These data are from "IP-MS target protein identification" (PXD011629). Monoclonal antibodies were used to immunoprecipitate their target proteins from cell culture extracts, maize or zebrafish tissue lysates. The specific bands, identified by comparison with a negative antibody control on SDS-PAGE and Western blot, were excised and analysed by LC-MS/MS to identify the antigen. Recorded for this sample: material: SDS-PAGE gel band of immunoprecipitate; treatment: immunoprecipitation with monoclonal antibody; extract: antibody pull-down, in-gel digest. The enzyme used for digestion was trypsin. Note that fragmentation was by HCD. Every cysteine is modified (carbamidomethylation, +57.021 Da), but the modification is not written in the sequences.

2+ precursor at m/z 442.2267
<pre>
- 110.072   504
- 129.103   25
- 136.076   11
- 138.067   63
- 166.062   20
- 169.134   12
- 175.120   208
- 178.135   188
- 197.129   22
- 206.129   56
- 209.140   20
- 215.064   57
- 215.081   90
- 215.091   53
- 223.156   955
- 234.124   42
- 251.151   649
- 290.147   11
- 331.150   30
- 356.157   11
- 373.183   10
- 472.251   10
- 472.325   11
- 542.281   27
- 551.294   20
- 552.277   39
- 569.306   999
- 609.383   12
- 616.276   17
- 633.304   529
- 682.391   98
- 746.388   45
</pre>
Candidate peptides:
* HLPVM(ox)DR (confidence 98%)
Chemical formula: C37H62N12O11S
Precursor error: +0.8 ppm
Matched intensity: 84%
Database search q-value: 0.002
Identified fragments:
<pre>
- 110.072   504 <imm H>
- 129.103   25 <unknown>
- 136.076   11 <unknown>
- 138.067   63 <unknown>
- 166.062   20 <unknown>
- 169.134   12 <PV-CO internal>
- 175.120   208 <y1>
- 178.135   188 <unknown>
- 197.129   22 <PV internal>
- 206.129   56 <unknown>
- 209.140   20 <unknown>
- 215.064   57 <unknown>
- 215.081   90 <unknown>
- 215.091   53 <unknown>
- 223.156   955 <a2>
- 234.124   42 <unknown>
- 251.151   649 <b2>
- 290.147   11 <y2>
- 331.150   30 <unknown>
- 356.157   11 <unknown>
- 373.183   10 <y3-CH4SO>
- 472.251   10 <y4-CH4SO>
- 472.325   11 <unknown>
- 542.281   27 <unknown>
- 551.294   20 <unknown>
- 552.277   39 <unknown>
- 569.306   999 <y5-CH4SO>
- 609.383   12 <unknown>
- 616.276   17 <y5-NH3>
- 633.304   529 <y5>
- 682.391   98 <y6-CH4SO>
- 746.388   45 <y6>
</pre>